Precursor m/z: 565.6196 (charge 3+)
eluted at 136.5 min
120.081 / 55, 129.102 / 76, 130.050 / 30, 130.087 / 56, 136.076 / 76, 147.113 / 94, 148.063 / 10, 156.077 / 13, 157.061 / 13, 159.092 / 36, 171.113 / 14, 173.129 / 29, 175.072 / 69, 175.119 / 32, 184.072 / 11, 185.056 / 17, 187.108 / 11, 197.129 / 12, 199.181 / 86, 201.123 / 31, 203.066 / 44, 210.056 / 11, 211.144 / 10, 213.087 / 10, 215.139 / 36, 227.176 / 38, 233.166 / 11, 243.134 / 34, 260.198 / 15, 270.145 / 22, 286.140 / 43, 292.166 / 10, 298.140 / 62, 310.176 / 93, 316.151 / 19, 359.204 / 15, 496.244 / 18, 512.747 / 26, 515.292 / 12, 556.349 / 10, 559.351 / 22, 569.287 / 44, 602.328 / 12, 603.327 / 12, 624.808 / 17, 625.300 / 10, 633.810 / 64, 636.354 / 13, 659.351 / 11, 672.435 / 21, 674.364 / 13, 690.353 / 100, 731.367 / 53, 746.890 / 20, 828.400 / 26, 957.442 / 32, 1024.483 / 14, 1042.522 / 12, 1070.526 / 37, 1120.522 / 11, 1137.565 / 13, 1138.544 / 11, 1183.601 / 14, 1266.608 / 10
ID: DSLLELGREWGEYK
P(correct): 99%
Lower-ranked matches: none in contention
Modified residues: none
Molecular formula: C76H115N19O25
Error: +3.4 ppm
Intensity explained: 66%
Bond coverage: 8 of 13
Species: Caenorhabditis elegans
Ions assigned: 129.102 -> y1-H2O, 130.087 -> y1-NH3, 136.076 -> imm(Y), 147.113 -> y1, 159.092 -> imm(W), 171.113 -> int LG, 173.129 -> int SL-CO, 175.072 -> a2, 185.056 -> b2-H2O, 199.181 -> int LL-CO, 201.123 -> int SL, 203.066 -> b2, 215.139 -> int LE-CO, 227.176 -> int LL, 243.134 -> int LE, 292.166 -> y2-H2O, 298.140 -> b3-H2O, 310.176 -> y2, 316.151 -> b3, 496.244 -> y4, 512.747 -> y8 2+, 569.287 -> y9 2+, 624.808 -> y10-H2O 2+, 625.300 -> y10-NH3 2+, 633.810 -> y10 2+, 690.353 -> y11 2+, 746.890 -> y12 2+, 1024.483 -> y8, 1137.565 -> y9, 1266.608 -> y10

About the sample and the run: Organisms in this study: Caenorhabditis elegans and Homo sapiens. Digestion protease: trypsin. MS/MS on Q Exactive HF, fragmentation by HCD.